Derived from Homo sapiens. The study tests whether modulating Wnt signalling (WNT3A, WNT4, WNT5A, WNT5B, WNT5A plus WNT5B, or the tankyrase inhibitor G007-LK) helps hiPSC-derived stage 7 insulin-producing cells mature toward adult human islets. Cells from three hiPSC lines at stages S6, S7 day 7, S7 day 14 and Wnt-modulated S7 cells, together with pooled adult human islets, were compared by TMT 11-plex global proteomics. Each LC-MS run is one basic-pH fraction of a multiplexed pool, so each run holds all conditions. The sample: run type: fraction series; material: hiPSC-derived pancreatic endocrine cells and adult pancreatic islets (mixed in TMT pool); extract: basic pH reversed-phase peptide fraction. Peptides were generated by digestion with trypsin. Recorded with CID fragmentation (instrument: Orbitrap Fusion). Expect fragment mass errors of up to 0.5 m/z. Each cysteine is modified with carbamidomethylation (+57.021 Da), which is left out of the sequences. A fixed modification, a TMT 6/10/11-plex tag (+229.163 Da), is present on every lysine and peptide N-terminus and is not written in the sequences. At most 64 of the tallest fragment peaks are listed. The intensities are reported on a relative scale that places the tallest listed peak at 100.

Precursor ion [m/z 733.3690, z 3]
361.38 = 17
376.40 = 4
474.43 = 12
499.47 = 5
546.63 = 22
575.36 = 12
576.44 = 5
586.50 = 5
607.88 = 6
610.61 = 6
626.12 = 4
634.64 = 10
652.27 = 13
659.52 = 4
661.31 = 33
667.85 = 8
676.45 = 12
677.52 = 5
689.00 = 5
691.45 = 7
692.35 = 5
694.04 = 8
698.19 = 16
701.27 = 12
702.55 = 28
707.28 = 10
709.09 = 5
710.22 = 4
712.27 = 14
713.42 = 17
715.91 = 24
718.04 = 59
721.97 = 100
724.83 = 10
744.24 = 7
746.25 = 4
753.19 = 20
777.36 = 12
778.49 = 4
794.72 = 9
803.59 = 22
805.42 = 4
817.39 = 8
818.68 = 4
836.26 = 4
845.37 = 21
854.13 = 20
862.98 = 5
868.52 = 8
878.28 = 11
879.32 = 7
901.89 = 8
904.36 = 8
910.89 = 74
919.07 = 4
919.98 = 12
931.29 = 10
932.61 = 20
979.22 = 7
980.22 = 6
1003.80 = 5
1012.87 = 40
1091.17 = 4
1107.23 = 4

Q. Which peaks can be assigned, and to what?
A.
361.38: y2 +WR
474.43: y3 +L
575.36: y4 +T
676.45: y5 +T
777.36: y6 +T
878.28: y7 +T
634.64: y10 2+ +CQT
691.45: y11 2+ +N
499.47: b3 +VGL
586.50: b4 +S
817.39: b6 +CA
546.63: b8 2+ +NC
661.31: b10 2+ +QT
862.98: b14 2+
1012.87: b16 2+ +LW
718.04: y12-H2O 2+
702.55: b11-H2O 2+
753.19: b12-H2O 2+
803.59: b13-H2O 2+
854.13: b14-H2O 2+
910.89: b15-H2O 2+
576.44: y4 iso1
677.52: y5 iso1
778.49: y6 iso1
879.32: y7 iso1

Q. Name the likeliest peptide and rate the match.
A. VGLSCANCQTTTTTLWR
Probability correct: 99%